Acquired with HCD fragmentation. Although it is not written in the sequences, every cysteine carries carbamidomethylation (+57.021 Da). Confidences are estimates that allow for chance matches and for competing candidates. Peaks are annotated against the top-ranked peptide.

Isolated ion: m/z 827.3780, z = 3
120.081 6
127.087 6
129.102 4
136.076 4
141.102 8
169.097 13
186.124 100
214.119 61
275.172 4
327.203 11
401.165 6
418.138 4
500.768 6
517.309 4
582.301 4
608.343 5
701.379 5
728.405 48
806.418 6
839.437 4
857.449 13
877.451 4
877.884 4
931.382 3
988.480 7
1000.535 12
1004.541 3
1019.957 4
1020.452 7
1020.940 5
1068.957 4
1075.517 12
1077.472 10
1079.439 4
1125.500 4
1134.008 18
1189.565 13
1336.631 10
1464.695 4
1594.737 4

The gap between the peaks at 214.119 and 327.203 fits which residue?
With a residue mass of 113.084, leucine or isoleucine (L/I) matches the gap of 113.084.

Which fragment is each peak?
186.124 -> a2, 214.119 -> b2, 728.405 -> y6, 1134.008 -> y19²⁺, 1189.565 -> y10, 857.449 -> y7, 1075.517 -> y9, 327.203 -> b3, 1077.472 -> y18²⁺, 1336.631 -> y11, 988.480 -> y8, 1020.452 -> y17²⁺ 13C, 401.165 -> int. IDGD, 120.081 -> F immonium, 1125.500 -> y19-NH3²⁺, 418.138 -> int. CEQ, 1019.957 -> y17²⁺, 517.309 -> y4, 1068.957 -> y18-NH3²⁺, 839.437 -> y7-H2O, 1464.695 -> y12

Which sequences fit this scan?
NVIDGDLCEQFNSMEPNKQKN (confident)

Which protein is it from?
Splicing factor 3B subunit 3 (SF3B3, Q15393), residues 1172 to 1192.